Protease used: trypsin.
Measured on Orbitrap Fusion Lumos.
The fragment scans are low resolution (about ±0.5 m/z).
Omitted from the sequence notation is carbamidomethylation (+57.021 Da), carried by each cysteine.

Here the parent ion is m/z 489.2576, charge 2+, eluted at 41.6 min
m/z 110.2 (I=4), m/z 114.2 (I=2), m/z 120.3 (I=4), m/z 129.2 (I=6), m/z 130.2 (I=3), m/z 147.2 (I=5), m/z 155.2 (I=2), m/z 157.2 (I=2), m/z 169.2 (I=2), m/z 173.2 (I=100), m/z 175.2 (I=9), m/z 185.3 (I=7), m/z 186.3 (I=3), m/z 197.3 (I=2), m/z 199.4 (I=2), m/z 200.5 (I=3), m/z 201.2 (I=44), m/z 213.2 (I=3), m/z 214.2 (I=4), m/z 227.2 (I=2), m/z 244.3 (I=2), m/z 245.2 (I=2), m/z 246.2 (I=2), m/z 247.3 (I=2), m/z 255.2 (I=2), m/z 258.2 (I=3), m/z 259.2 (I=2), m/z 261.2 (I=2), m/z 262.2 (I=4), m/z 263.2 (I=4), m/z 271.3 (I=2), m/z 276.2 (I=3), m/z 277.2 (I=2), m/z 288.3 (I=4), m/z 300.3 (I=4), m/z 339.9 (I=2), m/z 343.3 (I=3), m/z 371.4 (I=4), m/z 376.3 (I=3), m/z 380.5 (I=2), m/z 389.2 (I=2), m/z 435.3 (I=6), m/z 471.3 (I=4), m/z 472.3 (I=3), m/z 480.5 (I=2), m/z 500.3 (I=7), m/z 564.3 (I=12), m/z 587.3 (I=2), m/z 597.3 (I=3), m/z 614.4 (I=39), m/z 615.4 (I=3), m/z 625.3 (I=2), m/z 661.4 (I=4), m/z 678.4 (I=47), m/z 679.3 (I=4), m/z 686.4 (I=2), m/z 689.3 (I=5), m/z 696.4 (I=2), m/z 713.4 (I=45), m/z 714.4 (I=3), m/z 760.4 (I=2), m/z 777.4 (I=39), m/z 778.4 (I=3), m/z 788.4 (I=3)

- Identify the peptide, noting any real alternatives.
  SLVNEM(+15.99)LR [very strong]

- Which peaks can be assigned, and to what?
  - y1-18, 157.2
- a2, 173.2
- y1, 175.2
- b2, 201.2
- y2, 288.3
- b3, 300.3
- y3, 435.3
- y4, 564.3
- y5-17, 661.4
- y5, 678.4
- y5+i, 679.3
- y6-17, 760.4
- y6, 777.4
- y6+i, 778.4

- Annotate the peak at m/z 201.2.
  You are looking at b2 at m/z 201.2, which corresponds to the first 2 residues (SL), charge 1+.